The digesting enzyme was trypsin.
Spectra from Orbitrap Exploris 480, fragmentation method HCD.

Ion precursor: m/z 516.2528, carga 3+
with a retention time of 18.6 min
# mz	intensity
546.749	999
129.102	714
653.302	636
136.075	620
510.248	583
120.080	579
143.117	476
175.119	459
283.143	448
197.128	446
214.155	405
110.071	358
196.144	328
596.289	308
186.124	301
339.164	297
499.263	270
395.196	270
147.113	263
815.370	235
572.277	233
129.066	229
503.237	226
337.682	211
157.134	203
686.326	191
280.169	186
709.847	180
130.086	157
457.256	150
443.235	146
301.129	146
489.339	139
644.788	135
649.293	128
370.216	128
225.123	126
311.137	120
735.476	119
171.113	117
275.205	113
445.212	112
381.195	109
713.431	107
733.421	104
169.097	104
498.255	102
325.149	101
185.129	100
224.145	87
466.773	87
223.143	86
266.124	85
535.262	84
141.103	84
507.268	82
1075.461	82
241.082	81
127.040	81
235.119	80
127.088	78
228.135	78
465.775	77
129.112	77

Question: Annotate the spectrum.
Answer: 175.12 is y1, 280.17 is y4²⁺, 337.68 is y5²⁺, 395.20 is y6²⁺, 503.24 is y8²⁺, 546.75 is y9²⁺, 596.29 is y10²⁺, 653.30 is y11²⁺, 709.85 is y12²⁺, 1075.46 is y9-NH3, 644.79 is y11-NH3²⁺, 225.12 is b2-NH3, 339.16 is b3-NH3, 214.16 is a2, 510.25 is parent-H2O³⁺, 129.11 is immonium R

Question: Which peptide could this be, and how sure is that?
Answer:
1. QLNVSTDDDEVRR: confident, 99%

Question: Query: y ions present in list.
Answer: y1, y4, y5, y6, y8, y9, y10, y11 and y12.

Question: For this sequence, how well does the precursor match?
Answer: The calculated m/z comes out at 516.2534, for an error of -1.1 ppm.

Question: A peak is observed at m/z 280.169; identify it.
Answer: m/z 280.169 corresponds to y4²⁺, i.e. the last 4 residues (EVRR), charge 2+.